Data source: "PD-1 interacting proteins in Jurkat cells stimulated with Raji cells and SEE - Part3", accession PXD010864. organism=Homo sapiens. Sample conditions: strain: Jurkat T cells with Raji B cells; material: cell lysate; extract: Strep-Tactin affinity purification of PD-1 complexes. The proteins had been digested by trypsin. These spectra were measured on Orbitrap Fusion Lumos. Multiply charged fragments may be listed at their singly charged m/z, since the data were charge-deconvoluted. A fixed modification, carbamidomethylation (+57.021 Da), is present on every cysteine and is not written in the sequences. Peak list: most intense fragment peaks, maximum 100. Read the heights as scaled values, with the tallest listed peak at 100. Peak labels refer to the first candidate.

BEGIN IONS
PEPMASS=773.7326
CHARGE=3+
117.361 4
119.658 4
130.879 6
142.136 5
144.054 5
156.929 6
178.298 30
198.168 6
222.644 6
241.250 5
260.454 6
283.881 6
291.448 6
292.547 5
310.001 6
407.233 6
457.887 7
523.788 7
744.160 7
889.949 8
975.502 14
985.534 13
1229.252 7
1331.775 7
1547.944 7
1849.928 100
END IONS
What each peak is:
985.534	y9
889.949	y16 2+
1849.928	y17 +A
Putative peptide: EGLAVAEEALVDHVAELT[+27.9949]ATPR
Match confidence: very low, 20%
Other candidates: EGLAVAEEALVDHVAELTAT[+27.9949]PR [very low, 20%]
Observed mass: 2318.176 Da